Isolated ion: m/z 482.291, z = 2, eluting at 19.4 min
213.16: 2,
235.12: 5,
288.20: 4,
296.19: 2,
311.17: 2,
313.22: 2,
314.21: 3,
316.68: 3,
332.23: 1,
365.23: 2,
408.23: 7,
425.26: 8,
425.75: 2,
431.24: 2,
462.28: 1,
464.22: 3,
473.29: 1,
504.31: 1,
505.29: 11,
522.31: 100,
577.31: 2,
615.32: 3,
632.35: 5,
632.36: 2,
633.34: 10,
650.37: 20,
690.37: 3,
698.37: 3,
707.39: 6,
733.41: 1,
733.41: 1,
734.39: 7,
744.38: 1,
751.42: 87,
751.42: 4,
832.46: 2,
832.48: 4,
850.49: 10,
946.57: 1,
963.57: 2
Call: LVTQPHIR - 99%
PTMs: none
Elemental formula: C43H74N14O11
Calculated mass: 962.5661 Da
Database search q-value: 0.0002
Protein match: Uroporphyrinogen decarboxylase (hemE, B8GW41)
Location: 224-231
Peak annotations: 522.31 -> y4; 751.42 -> y6; 650.37 -> y5; 505.29 -> y4-NH3; 633.34 -> y5-NH3; 850.49 -> y7; 425.26 -> y3; 734.39 -> y6-NH3; 408.23 -> y3-NH3; 288.20 -> y2; 832.48 -> y7-H2O; 314.21 -> b3; 464.22 -> int(TQPH); 213.16 -> b2; 963.57 -> precursor; 296.19 -> b3-H2O; 425.75 -> y7 2+; 733.41 -> y6-H2O; 473.29 -> precursor-H2O 2+

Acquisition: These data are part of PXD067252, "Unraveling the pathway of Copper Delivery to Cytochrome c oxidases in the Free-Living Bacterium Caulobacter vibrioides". Origin (species): Caulobacter vibrioides NA1000. Experimental condition: strain: NA1000; material: whole cells. Enzymatic digestion was performed using trypsin. Spectra were acquired on timsTOF Pro.